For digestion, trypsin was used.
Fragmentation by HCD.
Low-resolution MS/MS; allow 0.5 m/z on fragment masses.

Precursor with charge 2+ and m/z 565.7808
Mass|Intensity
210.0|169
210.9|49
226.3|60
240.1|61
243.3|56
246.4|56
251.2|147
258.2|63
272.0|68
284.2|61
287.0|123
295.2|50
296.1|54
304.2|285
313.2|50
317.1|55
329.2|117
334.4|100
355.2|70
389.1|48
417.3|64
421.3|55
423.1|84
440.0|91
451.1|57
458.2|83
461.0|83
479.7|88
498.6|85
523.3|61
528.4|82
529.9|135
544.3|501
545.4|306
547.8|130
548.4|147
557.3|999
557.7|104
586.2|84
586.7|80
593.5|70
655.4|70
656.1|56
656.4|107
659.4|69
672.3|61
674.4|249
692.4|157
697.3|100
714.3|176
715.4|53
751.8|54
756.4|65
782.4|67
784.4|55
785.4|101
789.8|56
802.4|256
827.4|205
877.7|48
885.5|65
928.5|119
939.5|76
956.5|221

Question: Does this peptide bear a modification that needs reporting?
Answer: Yes. On the peptide: carbamylation on the N-terminus.

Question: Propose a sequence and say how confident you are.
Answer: [Carbamyl]-ERQEQLER
Certainty: probable, 85%
Could also be: none in contention

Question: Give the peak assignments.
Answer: 304.2 -> y2, 802.4 -> y6, 674.4 -> y5, 956.5 -> b7, 827.4 -> b6, 714.3 -> b5, 287.0 -> y2-NH3, 928.5 -> a7, 329.2 -> b2, 785.4 -> y6-NH3, 697.3 -> b5-NH3, 586.2 -> b4, 939.5 -> b7-NH3, 417.3 -> y3, 784.4 -> y6-H2O, 715.4 -> b5 iso1

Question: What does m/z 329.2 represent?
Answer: m/z 329.2: b2, the first 2 residues (ER), charge 1+.

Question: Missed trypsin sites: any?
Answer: 1 altogether: after R2.

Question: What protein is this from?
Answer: Protein enabled homolog (ENAH, Q8N8S7), residues 246 to 253.